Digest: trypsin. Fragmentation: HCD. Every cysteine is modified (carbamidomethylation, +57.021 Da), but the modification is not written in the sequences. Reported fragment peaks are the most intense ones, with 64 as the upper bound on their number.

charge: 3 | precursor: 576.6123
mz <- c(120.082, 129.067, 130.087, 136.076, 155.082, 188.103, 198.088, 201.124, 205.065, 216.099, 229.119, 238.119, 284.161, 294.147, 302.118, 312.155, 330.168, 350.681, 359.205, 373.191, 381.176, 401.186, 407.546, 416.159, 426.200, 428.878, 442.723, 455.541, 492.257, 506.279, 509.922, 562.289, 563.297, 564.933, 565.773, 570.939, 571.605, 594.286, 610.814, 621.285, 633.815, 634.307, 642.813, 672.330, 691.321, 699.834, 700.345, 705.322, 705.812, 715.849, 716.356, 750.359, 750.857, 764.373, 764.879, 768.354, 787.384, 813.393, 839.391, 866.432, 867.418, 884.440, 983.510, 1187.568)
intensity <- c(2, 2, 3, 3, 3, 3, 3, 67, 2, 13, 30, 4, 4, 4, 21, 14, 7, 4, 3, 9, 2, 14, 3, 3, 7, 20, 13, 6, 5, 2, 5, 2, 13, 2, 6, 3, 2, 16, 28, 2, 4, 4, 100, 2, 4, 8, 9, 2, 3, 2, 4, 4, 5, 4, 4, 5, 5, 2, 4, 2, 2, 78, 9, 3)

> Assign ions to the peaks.
- y3, 359.205
- y4, 506.279
- y5, 563.297
- y6²⁺, 350.681
- y7, 787.384
- y8, 884.440
- y8²⁺, 442.723
- y9, 983.510
- y9²⁺, 492.257
- y10²⁺, 565.773
- y11, 1187.568
- y11²⁺, 594.286
- y12²⁺, 642.813
- y13²⁺, 699.834
- y14²⁺, 750.359
- b2, 229.119
- b3, 330.168
- y8-H2O, 866.432
- y8-NH3, 867.418
- y11-CH4SO²⁺, 562.289
- y12-CH4SO²⁺, 610.814
- y12-H2O²⁺, 633.815
- y12-NH3²⁺, 634.307
- y13-NH3²⁺, 691.321
- b3-H2O, 312.155
- b4-H2O, 426.200
- b15-H2O²⁺, 768.354
- a2, 201.124
- parent-NH3³⁺, 570.939
- internal-PG, 155.082
- internal-TN-CO, 188.103
- internal-TN-H2O, 198.088
- internal-GM(+15.99), 205.065
- internal-TN, 216.099
- internal-VPS, 284.161
- internal-PGM(+15.99), 302.118
- internal-PGM(+15.99)V, 401.186
- internal-NPGM(+15.99), 416.159
- F immonium, 120.082
- y14²⁺+i, 750.857

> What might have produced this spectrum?
DLTNPGM(+15.99)VPSHGFSPR
Confidence in the match: secure, 99%